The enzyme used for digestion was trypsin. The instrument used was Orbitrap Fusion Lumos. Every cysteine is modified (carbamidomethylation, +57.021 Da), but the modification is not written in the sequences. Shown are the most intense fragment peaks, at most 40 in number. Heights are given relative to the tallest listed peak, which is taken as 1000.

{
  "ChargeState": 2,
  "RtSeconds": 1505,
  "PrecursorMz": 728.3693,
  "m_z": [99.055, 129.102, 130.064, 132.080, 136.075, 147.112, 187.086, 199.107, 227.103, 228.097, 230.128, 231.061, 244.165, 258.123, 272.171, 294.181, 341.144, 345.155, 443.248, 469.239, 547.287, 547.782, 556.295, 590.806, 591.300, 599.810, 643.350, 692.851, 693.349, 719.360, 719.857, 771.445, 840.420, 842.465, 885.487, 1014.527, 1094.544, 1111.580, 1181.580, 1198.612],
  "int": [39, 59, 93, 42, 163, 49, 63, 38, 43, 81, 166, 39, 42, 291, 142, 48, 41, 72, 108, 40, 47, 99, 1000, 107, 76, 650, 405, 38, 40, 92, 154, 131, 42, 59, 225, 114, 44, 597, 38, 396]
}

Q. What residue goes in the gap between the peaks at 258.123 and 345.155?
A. The interval measures 87.032 and matches serine (S), residue mass 87.032.

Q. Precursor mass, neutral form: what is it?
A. 1454.724 Da, from (m/z − 1.00728) × 2.

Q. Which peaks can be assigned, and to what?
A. 556.295 is y10++ | 599.810 is y11++ | 1111.580 is y10 | 643.350 is y6 | 1198.612 is y11 | 258.123 is b2 | 885.487 is y8 | 230.128 is a2 | 719.857 is p-NH3++ | 272.171 is y2 | 771.445 is y7 | 1014.527 is y9 | 443.248 is y8++ | 590.806 is y11-H2O++ | 547.782 is y10-NH3++ | 719.360 is p-H2O++ | 591.300 is y11-NH3++ | 345.155 is b3 | 547.287 is y10-H2O++ | 227.103 is PE internal | 341.144 is PEN internal | 469.239 is PENK internal | 693.349 is y12++ 13C | 199.107 is PE-CO internal | 692.851 is y12++ | 1181.580 is y11-NH3

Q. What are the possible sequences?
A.
- AWSPENKGSNIPR: 0.99

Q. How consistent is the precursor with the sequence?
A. Error -1.8 ppm vs. calculated m/z 728.3706.

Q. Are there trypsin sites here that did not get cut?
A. Missed cleavage count: 1; located after K7.